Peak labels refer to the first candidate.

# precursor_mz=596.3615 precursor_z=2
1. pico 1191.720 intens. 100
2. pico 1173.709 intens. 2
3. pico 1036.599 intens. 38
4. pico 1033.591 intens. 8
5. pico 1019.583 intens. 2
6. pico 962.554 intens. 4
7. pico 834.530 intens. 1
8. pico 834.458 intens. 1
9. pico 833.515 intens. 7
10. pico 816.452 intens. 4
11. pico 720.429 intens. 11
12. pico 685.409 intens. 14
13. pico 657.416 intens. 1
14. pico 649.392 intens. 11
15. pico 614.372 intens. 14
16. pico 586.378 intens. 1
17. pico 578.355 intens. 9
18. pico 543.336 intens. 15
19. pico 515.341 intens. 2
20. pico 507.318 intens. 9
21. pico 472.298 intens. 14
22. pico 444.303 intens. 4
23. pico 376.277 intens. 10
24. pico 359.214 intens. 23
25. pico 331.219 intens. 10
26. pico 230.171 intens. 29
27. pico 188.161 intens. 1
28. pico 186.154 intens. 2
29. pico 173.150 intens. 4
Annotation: 376.277: y1, 507.318: y2, 578.355: y3, 649.392: y4, 720.429: y5, 833.515: y6, 359.214: b1, 472.298: b2, 543.336: b3, 614.372: b4, 685.409: b5, 816.452: b6, 331.219: a1, 444.303: a2, 515.341: a3, 586.378: a4, 657.416: a5, 1191.720: prec, 230.171: tag ion
Possible peptides:
1. (tmt)-ELAAAMK(tmt) - 99%
Modified residues: a TMT 6/10/11-plex tag on the N-terminus and a TMT 6/10/11-plex tag on K7
Formula: C47[13C]8H96N10[15N]2O14S
Precursor error: -1.2 ppm
Protein match: Lysozyme C (LYZ, P00698)
Position in protein: 25-31
Measured neutral mass: 1190.708 Da
Peptide ends: one end was not made by the enzyme
Order not shown by the fragments: none

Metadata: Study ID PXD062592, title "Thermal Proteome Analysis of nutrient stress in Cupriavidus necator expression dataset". Species: Cupriavidus necator H16. Cleaved with trypsin. Instrument for these spectra: Q Exactive. Processing: isotope clusters collapsed and converted to charge 1; other peaks left as measured.